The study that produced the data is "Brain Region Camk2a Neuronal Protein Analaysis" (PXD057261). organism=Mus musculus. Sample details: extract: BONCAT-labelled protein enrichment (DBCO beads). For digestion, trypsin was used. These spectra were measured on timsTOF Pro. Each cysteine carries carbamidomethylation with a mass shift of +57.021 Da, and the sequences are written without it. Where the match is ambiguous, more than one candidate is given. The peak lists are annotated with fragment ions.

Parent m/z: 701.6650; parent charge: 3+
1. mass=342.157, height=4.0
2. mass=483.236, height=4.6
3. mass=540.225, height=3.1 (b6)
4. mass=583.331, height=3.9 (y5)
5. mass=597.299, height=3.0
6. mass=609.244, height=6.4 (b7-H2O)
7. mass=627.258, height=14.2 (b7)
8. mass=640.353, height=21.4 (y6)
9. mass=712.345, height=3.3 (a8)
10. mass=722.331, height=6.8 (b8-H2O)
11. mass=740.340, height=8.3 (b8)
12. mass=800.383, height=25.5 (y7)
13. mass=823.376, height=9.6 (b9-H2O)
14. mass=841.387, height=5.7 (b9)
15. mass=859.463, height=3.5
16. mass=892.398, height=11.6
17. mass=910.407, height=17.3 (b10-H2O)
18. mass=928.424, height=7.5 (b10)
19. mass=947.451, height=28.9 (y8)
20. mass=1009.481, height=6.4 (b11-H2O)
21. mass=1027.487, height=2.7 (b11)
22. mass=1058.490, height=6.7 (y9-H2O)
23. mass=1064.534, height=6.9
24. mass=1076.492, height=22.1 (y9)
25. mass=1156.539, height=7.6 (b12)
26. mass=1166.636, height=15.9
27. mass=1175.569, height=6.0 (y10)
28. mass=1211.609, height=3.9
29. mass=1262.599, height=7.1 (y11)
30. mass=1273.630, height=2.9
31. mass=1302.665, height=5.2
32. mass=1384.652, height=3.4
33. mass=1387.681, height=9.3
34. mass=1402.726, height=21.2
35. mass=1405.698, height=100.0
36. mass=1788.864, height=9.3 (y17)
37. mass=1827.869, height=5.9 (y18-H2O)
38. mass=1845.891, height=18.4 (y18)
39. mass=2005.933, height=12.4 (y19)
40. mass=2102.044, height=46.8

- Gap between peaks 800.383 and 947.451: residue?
  Taking the difference yields 147.068, in agreement with phenylalanine (F), residue mass 147.068.

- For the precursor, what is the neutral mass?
  Evaluating 3 × (m/z − 1.00728) gives 2101.973 Da.

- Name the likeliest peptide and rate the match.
  PCGPAGSLTSVEFCGGTHLR
Confidence in the match: very strong

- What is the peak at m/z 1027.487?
  The ion observed at m/z 1027.487 is b11. It represents the first 11 residues (PCGPAGSLTSV), charge 1+.